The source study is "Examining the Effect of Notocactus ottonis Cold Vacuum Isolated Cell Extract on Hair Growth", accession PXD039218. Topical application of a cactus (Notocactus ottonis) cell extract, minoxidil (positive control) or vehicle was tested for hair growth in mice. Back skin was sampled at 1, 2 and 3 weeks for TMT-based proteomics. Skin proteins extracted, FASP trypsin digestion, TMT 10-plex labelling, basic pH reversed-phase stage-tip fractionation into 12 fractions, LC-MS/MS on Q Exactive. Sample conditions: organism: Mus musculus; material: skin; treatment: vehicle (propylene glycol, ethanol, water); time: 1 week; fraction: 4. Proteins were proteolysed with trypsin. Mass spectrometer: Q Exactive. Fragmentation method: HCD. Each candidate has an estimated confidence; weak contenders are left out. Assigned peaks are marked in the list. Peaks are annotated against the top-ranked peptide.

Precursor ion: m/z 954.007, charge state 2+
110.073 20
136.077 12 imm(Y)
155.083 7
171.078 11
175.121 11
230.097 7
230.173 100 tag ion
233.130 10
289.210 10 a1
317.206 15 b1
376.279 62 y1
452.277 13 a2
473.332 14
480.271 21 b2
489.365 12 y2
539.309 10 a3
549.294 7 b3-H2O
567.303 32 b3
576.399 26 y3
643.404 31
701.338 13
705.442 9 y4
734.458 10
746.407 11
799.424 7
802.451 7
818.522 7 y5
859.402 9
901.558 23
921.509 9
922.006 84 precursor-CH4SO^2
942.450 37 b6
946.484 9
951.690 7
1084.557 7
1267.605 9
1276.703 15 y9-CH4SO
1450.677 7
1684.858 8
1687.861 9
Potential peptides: {"(tmt)-SYSPYDM(ox)LESIK(tmt)": "high"}
Modified residues: a TMT 6/10/11-plex tag on the N-terminus, oxidation on M7 and a TMT 6/10/11-plex tag on K12
Molecular formula: C80[13C]8H137N15[15N]2O27S
Calculated monoisotopic mass: 1905.9800 Da
Cleavages seen: 9 of 11
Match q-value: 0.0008
Protein match: Annexin A2 (Anxa2, P07356)
Residues: 234-245
Order taken from the database: P4-D6